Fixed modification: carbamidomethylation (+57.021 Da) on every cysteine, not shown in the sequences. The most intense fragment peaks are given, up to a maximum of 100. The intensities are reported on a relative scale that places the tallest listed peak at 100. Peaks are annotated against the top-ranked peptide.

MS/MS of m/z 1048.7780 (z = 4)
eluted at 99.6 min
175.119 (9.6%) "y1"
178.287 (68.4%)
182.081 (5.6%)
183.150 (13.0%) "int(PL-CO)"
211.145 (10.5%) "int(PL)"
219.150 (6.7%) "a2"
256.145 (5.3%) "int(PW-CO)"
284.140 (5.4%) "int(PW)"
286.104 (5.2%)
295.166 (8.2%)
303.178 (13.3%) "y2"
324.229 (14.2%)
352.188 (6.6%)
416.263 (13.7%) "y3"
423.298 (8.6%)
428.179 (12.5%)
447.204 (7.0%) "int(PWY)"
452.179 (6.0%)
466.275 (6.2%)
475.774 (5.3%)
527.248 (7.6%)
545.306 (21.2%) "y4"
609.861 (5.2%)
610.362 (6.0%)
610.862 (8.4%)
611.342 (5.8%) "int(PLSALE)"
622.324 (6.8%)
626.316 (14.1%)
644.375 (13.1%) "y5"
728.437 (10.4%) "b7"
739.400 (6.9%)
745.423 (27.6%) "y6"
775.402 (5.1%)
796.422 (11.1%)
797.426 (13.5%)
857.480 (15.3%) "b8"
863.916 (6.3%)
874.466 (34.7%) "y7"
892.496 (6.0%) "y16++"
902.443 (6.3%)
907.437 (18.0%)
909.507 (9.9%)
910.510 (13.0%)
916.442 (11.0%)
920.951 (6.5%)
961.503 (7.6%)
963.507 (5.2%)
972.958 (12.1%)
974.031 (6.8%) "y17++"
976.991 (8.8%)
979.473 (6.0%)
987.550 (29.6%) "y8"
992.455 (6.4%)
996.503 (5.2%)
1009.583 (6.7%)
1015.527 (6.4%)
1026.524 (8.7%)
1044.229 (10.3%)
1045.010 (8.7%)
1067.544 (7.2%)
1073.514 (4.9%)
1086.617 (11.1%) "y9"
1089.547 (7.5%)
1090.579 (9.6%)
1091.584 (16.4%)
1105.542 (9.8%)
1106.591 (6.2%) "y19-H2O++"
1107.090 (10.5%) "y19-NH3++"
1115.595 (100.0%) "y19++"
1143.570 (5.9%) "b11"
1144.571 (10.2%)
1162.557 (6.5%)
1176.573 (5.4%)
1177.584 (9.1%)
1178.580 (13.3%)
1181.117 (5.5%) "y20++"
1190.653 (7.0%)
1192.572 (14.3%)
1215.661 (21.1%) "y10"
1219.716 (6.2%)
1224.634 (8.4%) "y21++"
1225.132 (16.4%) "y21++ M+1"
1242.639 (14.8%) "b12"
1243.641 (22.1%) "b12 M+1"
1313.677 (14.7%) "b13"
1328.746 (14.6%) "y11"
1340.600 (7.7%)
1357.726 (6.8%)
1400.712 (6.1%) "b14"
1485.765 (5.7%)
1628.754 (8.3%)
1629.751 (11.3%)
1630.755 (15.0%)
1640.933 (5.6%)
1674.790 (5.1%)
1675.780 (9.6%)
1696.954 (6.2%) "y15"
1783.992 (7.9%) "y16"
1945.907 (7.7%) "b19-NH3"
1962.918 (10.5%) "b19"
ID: FVPLSALEGDNVASQSESMPWYSGPTLLEVLETVEIQR (very strong, 99%)
Modifications: none | Chemical formula: C187H291N45O62S | Calculated monoisotopic mass: 4191.0722 Da | Precursor mass error: +2.6 ppm | Matched intensity: 48% | Taxon: Escherichia coli | Precursor neutral mass: 4191.083 Da

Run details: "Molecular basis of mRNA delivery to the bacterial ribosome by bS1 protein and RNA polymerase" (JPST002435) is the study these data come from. The sample is from Escherichia coli. The study examines how the 30S ribosomal subunit is recruited to mRNAs by ribosomal protein bS1 and RNA polymerase, combining cryo-EM, single-molecule fluorescence and whole-cell cross-linking mass spectrometry. These runs are peptide size-exclusion fractions of one cross-linked E. coli sample enriched by RNA polymerase (RpoB) pull-down, each injected once or twice. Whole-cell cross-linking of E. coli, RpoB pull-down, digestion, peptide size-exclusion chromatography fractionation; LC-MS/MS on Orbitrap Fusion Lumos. Experimental condition: fraction: peptide SEC fraction 5. Proteolysis: trypsin. MS instrument: Orbitrap Fusion Lumos | fragmentation: HCD.